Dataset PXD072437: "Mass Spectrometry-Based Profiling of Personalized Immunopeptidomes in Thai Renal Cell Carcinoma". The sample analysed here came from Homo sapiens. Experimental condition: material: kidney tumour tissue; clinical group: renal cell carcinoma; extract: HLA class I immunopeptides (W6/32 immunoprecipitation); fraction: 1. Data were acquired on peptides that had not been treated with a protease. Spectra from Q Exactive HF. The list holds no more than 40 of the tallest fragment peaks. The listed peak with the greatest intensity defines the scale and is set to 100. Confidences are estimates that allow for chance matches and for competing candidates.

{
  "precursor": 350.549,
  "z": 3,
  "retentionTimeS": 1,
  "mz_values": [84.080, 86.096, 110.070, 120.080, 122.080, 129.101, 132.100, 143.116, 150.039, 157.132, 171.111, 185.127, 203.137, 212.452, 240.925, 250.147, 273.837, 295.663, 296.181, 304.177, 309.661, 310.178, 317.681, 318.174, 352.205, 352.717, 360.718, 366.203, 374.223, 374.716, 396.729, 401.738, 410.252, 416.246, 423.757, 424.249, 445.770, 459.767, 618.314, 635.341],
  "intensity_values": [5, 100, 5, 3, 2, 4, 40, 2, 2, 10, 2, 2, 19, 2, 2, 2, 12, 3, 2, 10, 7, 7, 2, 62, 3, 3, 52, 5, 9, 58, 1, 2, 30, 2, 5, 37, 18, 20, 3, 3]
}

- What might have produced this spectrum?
  RRQGHIVAI (prob. 99%)

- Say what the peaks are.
  86.096: imm(L/I); 110.070: imm(H); 132.100: y1; 143.116: internal VA-CO; 171.111: internal VA; 185.127: y2-H2O; 203.137: y2; 296.181: b2-NH3; 309.661: b5-NH3++; 318.174: b5++; 366.203: b6-NH3++; 374.716: b6++; 424.249: b7++; 459.767: b8++; 618.314: b5-NH3; 635.341: b5